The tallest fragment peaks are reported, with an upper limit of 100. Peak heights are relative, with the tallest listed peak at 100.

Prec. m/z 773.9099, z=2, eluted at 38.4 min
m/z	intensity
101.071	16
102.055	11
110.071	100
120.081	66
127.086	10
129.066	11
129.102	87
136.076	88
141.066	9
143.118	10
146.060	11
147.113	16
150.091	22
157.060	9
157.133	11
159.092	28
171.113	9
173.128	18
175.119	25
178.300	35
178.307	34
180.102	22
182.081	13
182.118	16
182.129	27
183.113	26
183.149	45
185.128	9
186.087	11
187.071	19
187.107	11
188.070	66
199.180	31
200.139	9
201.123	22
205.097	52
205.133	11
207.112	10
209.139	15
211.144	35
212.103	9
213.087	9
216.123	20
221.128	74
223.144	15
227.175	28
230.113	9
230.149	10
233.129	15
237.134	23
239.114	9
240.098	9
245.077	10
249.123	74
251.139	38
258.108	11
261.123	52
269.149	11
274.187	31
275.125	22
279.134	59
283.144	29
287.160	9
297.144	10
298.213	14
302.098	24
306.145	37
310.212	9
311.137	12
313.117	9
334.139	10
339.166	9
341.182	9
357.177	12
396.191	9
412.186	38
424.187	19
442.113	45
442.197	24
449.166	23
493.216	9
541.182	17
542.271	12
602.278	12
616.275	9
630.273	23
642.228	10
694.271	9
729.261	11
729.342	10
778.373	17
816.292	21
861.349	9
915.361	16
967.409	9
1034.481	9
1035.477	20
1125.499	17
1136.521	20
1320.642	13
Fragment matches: imm Q (101.071) | imm E (102.055) | imm Y (136.076) | y(1) (175.119) | a(2) (199.180) | b(2) (227.175) | y(2) (274.187) | b(3) (298.213) | y(6) (778.373) | y(8) (1035.477) | y(9) (1136.521) | y(11) (1320.642)
Match: ILAITEQPYEDVR
Probability correct: 80%
Close rivals: n/a

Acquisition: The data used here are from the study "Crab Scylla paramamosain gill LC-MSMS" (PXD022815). Material from Scylla paramamosain was analysed. The proteins had been digested by trypsin. Fragmentation: HCD; instrument: Orbitrap Fusion Lumos.